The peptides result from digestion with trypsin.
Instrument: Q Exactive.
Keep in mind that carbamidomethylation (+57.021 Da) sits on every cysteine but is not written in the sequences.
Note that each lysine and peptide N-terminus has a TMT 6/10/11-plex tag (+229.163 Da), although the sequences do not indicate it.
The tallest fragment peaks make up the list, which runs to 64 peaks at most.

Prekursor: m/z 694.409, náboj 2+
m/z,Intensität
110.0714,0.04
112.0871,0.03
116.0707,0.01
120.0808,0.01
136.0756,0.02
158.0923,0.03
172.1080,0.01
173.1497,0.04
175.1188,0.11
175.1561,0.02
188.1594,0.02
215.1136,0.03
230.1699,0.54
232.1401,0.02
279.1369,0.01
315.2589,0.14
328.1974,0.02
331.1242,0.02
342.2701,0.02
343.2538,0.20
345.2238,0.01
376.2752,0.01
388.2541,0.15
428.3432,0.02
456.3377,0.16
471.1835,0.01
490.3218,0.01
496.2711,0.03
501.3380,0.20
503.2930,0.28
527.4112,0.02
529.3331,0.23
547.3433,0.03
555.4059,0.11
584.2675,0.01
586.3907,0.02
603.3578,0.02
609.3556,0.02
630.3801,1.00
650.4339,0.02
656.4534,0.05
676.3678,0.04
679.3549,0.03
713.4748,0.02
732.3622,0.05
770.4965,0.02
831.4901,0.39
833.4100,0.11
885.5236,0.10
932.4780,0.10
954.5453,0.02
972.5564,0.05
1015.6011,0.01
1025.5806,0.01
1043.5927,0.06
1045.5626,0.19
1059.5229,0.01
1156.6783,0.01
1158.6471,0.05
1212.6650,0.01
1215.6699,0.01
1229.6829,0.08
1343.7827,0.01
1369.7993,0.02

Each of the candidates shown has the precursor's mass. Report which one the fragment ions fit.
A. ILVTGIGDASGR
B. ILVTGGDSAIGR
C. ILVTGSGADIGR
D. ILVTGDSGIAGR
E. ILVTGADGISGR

The peptide is ILVTGGDSAIGR (B).

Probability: 99%
Peak identities:
m/z 112.0871: immonium R-NH3
m/z 158.0923: y1-NH3
m/z 175.1188: y1
m/z 215.1136: y2-NH3
m/z 230.1699: intact tag
m/z 232.1401: y2
m/z 315.2589: a1
m/z 328.1974: y3-NH3
m/z 331.1242: internal TGGD
m/z 343.2538: b1
m/z 345.2238: y3
m/z 428.3432: a2
m/z 456.3377: b2
m/z 503.2930: y5
m/z 527.4112: a3
m/z 555.4059: b3
m/z 656.4534: b4
m/z 713.4748: b5
m/z 732.3622: y8
m/z 770.4965: b6
m/z 833.4100: y9
m/z 885.5236: b7
m/z 932.4780: y10
m/z 954.5453: b8-H2O
m/z 972.5564: b8
m/z 1015.6011: a9
m/z 1025.5806: b9-H2O
m/z 1043.5927: b9
m/z 1045.5626: y11
m/z 1156.6783: b10